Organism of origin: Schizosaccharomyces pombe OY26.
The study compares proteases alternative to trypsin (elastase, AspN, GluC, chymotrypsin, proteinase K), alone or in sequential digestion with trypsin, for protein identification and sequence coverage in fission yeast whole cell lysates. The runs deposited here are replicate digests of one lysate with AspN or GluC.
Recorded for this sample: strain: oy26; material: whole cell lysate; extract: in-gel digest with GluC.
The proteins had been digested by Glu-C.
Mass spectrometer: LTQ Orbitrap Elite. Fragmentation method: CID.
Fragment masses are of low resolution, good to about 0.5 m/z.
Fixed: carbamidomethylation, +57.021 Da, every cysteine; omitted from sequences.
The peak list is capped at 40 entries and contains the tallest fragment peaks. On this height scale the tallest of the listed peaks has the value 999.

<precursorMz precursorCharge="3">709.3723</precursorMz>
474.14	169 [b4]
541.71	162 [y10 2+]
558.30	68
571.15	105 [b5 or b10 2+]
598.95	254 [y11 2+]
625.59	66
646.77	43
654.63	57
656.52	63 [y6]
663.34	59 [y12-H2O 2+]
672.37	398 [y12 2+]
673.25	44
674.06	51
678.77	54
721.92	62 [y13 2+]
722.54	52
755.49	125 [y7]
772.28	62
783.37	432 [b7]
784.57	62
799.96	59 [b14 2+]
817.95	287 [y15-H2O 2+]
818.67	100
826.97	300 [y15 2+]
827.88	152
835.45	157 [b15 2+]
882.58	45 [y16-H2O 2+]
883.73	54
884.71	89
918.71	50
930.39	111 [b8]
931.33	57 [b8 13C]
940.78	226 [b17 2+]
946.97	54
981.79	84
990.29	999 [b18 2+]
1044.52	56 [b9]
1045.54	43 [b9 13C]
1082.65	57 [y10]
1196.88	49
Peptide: SEQEPLVFNPTEVKAPLVE
Confidence: secure, 99%
Theoretical neutral mass: 2125.0943 Da; Precursor mass error: +0.4 ppm; Intensity explained: 78%; Cleavages seen: 11 of 18; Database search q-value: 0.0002; From protein: Calnexin homolog (cal1, P36581); Organism: Schizosaccharomyces pombe; Observed mass: 2125.095 Da; Residues whose order the peaks leave open: S1-E4, P5-L6, P10-E12, P16-L17